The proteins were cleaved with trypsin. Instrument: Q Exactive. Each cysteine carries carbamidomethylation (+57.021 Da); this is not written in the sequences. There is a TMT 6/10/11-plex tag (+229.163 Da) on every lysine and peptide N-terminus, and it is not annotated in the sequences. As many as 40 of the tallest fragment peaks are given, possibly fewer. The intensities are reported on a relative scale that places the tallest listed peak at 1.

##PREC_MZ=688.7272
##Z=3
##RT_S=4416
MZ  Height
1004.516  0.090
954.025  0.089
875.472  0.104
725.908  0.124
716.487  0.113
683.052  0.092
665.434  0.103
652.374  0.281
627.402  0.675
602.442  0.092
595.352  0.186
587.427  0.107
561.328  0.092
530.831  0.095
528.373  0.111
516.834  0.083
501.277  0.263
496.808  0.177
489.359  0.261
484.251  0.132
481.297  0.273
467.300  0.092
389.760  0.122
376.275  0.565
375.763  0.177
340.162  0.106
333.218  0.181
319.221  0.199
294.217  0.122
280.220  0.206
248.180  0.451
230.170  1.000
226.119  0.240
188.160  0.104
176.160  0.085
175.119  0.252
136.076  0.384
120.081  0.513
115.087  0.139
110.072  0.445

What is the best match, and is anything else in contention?
KPYNVENFIPQTR (prob. 0.99)

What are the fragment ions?
230.170 whole tag; 120.081 immonium F; 136.076 immonium Y; 652.374 b7++; 481.297 b4++; 501.277 y4; 175.119 y1; 595.352 b6++; 484.251 y4-NH3; 725.908 b8++; 294.217 b1++; 587.427 b1; 875.472 y7; 530.831 b5++; 683.052 parent-NH3+++; 1004.516 y8

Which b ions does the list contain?
b1, b4, b5, b6, b7 and b8.

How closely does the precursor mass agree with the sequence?
Calc. m/z 688.7263, error +1.4 ppm.

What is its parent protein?
Complement component C8 beta chain (C8B, F1N102), residues 212 to 224.